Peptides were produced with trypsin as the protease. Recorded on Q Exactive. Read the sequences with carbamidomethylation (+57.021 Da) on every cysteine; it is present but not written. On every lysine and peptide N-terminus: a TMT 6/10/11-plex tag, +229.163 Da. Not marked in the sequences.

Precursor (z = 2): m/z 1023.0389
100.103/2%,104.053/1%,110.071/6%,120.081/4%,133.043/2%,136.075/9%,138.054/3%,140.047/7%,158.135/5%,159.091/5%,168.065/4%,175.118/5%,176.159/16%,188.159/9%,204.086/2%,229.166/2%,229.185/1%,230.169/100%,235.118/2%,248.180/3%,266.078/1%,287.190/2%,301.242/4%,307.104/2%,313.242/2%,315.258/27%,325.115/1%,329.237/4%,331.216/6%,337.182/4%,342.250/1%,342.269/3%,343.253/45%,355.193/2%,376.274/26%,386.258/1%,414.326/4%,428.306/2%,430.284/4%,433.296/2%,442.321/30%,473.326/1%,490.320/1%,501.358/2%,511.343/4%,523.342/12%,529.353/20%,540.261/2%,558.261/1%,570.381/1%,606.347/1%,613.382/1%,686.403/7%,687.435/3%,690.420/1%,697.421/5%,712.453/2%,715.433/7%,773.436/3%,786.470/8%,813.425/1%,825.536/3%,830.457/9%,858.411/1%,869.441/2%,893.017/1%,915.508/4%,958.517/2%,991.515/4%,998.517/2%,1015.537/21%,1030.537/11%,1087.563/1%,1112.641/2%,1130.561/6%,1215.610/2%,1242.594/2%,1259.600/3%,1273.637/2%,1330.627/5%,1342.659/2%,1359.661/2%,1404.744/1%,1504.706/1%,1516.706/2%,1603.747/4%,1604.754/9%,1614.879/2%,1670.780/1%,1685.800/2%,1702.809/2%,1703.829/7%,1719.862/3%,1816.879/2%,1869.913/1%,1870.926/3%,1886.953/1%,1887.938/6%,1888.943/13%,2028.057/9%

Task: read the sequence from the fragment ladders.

A precursor at m/z 1023.0389 with charge 2+ means a neutral mass of 2044.063 Da.

y ladder (C-terminus first), start = water + proton (19.018):
y1 376.274: +357.256 = K(+229.16)
y2 523.342: +147.068 = F
y3 686.403: +163.061 = Y
y4 773.436: +87.033 = S
y5 830.457: +57.021 = G
y6 958.517: +128.060 = Q
y7 1015.537: +57.020 = G
y8 1130.561: +115.024 = a gap consistent with D
y9 1259.600: +129.039 = E
y10 1330.627: +71.027 = A
y11 1516.706: +186.079 = W
y12 1603.747: +87.041 = S
y13 1702.809: +99.062 = V
Whole peptide (MH+) minus the last y ion: 342.26 = L/I with the terminal +229.16

b series, read from the N-terminus, starting from a proton (1.007):
b1 343.253: +342.246 = L/I with the terminal +229.16
b2 442.321: +99.068 = V
b3 529.353: +87.032 = S
b4 715.433: +186.080 = W
b5 786.470: +71.037 = A
b6 915.508: +129.038 = E
b7 1030.537: +115.029 = a gap consistent with D
b8 1087.563: +57.026 = G
b9 1215.610: +128.047 = Q
b11 1359.661: +144.051 = a gap consistent with G + S
Step from the final b ion to the whole peptide (MH+ - H2O): 667.40 = an unassigned stretch

Together the steps give LVSWAE[gap 115.029]GQGSYFK, with each open stretch written as its mass. L stands for leucine or isoleucine, which have the same mass.

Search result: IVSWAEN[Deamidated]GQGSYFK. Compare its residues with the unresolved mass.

N[Deamidated] accounts for the 115.029 gap (calc. 115.027).
Whole peptide: calculated 2044.067 Da, measured 2044.063.

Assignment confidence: near certain
Interpreted peaks: 376.274 [y1]; 523.342 [y2]; 686.403 [y3]; 773.436 [y4]; 830.457 [y5]; 958.517 [y6]; 1015.537 [y7]; 1130.561 [y8]; 1259.600 [y9]; 1330.627 [y10]; 1516.706 [y11]; 1603.747 [y12]; 1702.809 [y13]; 343.253 [b1]; 442.321 [b2]; 529.353 [b3]; 715.433 [b4]; 786.470 [b5]; 915.508 [b6]; 1030.537 [b7]; 1087.563 [b8]; 1215.610 [b9]; 1359.661 [b11]; 813.425 [y5-NH3]; 998.517 [y7-NH3]; 1242.594 [y9-NH3]; 1685.800 [y13-NH3]; 511.343 [b3-H2O]; 697.421 [b4-H2O]; 1342.659 [b11-NH3]; 1504.706 [b12-H2O]; 315.258 [a1]; 414.326 [a2]; 501.358 [a3]; 687.435 [a4]; 120.081 [immonium F]; 136.075 [immonium Y]; 159.091 [immonium W]; 230.169 [whole tag]